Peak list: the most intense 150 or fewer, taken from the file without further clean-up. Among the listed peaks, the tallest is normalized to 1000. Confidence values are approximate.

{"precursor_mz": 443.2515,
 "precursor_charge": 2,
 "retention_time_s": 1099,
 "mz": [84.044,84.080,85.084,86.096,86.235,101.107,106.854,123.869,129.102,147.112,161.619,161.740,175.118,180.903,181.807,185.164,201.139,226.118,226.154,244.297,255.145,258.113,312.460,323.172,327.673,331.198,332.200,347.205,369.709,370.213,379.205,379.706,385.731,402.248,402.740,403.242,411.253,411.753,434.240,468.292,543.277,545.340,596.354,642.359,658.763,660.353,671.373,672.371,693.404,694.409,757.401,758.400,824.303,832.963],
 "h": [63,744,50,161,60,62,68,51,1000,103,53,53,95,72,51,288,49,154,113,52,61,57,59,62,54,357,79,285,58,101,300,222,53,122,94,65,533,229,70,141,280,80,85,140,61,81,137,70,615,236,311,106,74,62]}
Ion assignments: 175.12: y1 +R, 660.35: y5, 757.40: y6 +P, 379.21: y6++, 226.15: b2 +KP, 255.15: y2-NH3, 468.29: y4-CH4SO, 596.35: y5-CH4SO, 693.40: y6-CH4SO, 347.21: y6-CH4SO++, 101.11: a1, 411.25: precursor-CH4SO++, 84.04: immonium Q-NH3, 84.08: immonium K-NH3, 86.10: immonium L/I, 85.08: immonium K-NH3 isotope, 379.71: y6++ isotope, 411.75: precursor-CH4SO++ isotope, 694.41: y6-CH4SO isotope, 758.40: y6 isotope
Leading candidate: KPQM[Oxidation]LPR
Conf.: probable, 95%
Chemical formula: C38H68N12O10S | Mass error: -2.0 ppm | Matched intensity: 52% | Cleavages seen: 3 of 6 | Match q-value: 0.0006 | From protein: 3-phosphoshikimate 1-carboxyvinyltransferase (aroA, A0A2G8IBA8) | Position in protein: 280-286 | Protein's organism: Prevotella intermedia | Observed mass: 884.488 Da

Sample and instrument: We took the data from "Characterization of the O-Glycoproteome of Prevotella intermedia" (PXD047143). Source organism: Prevotella intermedia ATCC 25611 = DSM 20706. The sample: strain: ATCC 25611. For digestion, trypsin was used. These spectra were measured on Orbitrap Fusion Lumos.